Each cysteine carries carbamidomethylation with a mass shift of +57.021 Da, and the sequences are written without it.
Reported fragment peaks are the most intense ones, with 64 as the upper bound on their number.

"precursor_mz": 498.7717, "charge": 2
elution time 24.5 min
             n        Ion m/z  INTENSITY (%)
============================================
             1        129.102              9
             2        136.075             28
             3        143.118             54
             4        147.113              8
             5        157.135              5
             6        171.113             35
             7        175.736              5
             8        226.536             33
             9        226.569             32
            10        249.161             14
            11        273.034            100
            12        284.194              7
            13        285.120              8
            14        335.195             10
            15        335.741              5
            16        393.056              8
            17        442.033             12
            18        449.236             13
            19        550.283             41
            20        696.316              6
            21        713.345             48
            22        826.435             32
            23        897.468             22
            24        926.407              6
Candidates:
  VALYTNSTK, 99%
PTMs: none | Chemical formula: C44H73N11O15 | Precursor mass error: +0.1 ppm | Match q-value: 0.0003 | Source protein: Ig-like domain (Group 3) (CBS1_04245, A0ABX5QRR5) | Observed mass: 995.529 Da | Peptide ends: one end was not made by the enzyme | Stretches of unproven order: S7-T8
Fragment assignments: y1 at 147.11 | y3 at 335.20 | y4 at 449.24 | y5 at 550.28 | y6 at 713.35 | y7 at 826.44 | y8 at 897.47 | b2 at 171.11 | b3 at 284.19 | y1-H2O at 129.10 | y6-NH3 at 696.32 | a2 at 143.12 | imm Y at 136.08

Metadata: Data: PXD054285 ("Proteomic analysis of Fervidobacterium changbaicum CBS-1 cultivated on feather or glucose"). The biological source of the sample is Fervidobacterium changbaicum. The sample: strain: CBS-1; genome: CP026721. Proteolytic enzyme: trypsin. Recorded on Orbitrap Exploris 480.